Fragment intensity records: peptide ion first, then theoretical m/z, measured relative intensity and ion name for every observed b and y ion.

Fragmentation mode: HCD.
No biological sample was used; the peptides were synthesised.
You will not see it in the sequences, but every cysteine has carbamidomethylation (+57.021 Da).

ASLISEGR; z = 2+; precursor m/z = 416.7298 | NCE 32
> 159.076 : 1100 b2
> 175.119 : 1600 y1
> 232.140 : 1800 y2
> 272.160 : 500 b3
> 281.153 : 100 y5^2
> 361.183 : 700 y3
> 448.215 : 9999 y4
> 561.299 : 7499 y5
> 674.383 : 2700 y6
> 761.415 : 700 y7

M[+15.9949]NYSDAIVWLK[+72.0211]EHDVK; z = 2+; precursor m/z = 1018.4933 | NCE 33
> 147.113 : 1204 y1
> 246.181 : 2103 y2
> 262.086 : 9394 b2
> 361.208 : 1456 y3
> 425.149 : 7841 b3
> 498.267 : 5795 y4
> 512.181 : 763 b4
> 627.208 : 1601 b5
> 627.310 : 3835 y5
> 698.245 : 2143 b6
> 811.329 : 1005 b7
> 827.426 : 6000 y6
> 910.398 : 638 b8
> 940.510 : 5493 y7
> 1126.589 : 9999 y8
> 1225.658 : 9906 y9
> 1338.742 : 3798 y10
> 1409.779 : 2634 y11
> 1524.806 : 1795 y12
> 1611.838 : 3427 y13
> 1774.901 : 838 y14

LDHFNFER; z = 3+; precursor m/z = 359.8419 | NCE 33
> 175.119 : 9999 y1
> 226.119 : 764 y3^2
> 229.118 : 315 b2
> 304.162 : 2912 y2
> 314.148 : 212 b5^2
> 366.177 : 2352 b3
> 425.204 : 881 y6^2
> 451.230 : 2245 y3
> 513.246 : 306 b4
> 565.273 : 3432 y4
> 712.341 : 7236 y5

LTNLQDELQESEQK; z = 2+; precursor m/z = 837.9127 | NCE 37
> 147.113 : 1867 y1
> 215.139 : 3735 b2
> 275.171 : 4614 y2
> 329.182 : 9999 b3
> 404.214 : 1648 y3
> 442.266 : 1977 b4
> 491.246 : 9667 y4
> 570.325 : 220 b5
> 620.289 : 5932 y5
> 685.352 : 220 b6
> 748.347 : 3296 y6
> 861.431 : 3076 y7
> 990.474 : 2197 y8
> 1105.501 : 4065 y9
> 1233.559 : 1758 y10
> 1346.643 : 769 y11
> 1460.686 : 439 y12

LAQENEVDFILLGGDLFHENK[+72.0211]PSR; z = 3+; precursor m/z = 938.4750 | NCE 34
> 175.119 : 5112 y1
> 185.128 : 1498 b2
> 313.187 : 1847 b3
> 359.204 : 3559 y3
> 442.230 : 605 b4
> 470.236 : 1323 y7^2
> 559.320 : 665 y4
> 673.363 : 2055 y5
> 685.315 : 1087 b6
> 714.847 : 2827 y12^2
> 771.389 : 2925 y13^2
> 802.405 : 3354 y6
> 827.931 : 2228 y14^2
> 884.473 : 964 y15^2
> 939.464 : 8183 y7
> 958.007 : 680 y16^2
> 1015.521 : 2098 y17^2
> 1086.533 : 2632 y8
> 1199.617 : 2489 y9
> 1314.644 : 903 y10
> 1315.148 : 624 y22^2
> 1371.665 : 2372 y11
> 1428.687 : 9999 y12
> 1541.771 : 4306 y13
> 1654.855 : 2776 y14

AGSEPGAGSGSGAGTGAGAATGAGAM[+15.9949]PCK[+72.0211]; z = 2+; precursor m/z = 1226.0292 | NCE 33
> 129.066 : 1122 b2
> 216.098 : 3811 b3
> 345.140 : 2409 b4
> 623.253 : 911 y4
> 858.359 : 953 b11
> 915.380 : 1855 b12
> 1005.436 : 756 y24^2
> 1043.439 : 1037 b14
> 1179.513 : 9999 y12
> 1824.785 : 4738 y21
> 1881.807 : 8354 y22
> 1952.844 : 1824 y23
> 2009.865 : 3752 y24

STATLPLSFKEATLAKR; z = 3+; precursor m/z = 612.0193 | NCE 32
> 175.119 : 600 y1
> 189.087 : 1500 b2
> 260.124 : 200 b3
> 303.214 : 100 y2
> 361.172 : 500 b4
> 374.251 : 200 y3
> 458.782 : 200 y8^2
> 487.335 : 200 y4
> 532.317 : 200 y9^2
> 575.833 : 1100 y10^2
> 588.383 : 400 y5
> 632.375 : 500 y11^2
> 659.420 : 700 y6
> 680.901 : 9999 y12^2
> 737.443 : 1600 y13^2
> 787.967 : 1800 y14^2
> 788.462 : 2700 y7
> 823.485 : 3200 y15^2
> 916.557 : 700 y8
> 1063.626 : 400 y9
> 1150.658 : 800 y10
> 1263.742 : 200 y11
> 1360.795 : 600 y12

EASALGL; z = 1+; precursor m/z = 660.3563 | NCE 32
> 132.102 : 961 y1
> 189.123 : 2693 y2
> 201.087 : 2885 b2
> 288.119 : 5385 b3
> 302.207 : 3845 y3
> 359.156 : 9999 b4
> 373.245 : 577 y4
> 460.277 : 384 y5
> 472.240 : 2885 b5
> 529.262 : 1153 b6

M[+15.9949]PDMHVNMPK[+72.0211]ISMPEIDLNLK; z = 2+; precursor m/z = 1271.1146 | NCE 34
> 147.113 : 456 y1
> 260.197 : 405 y2
> 374.240 : 953 y3
> 487.324 : 1418 y4
> 602.351 : 1022 y5
> 715.435 : 696 y6
> 941.530 : 1844 y8
> 1072.571 : 414 y9
> 1272.687 : 9999 y11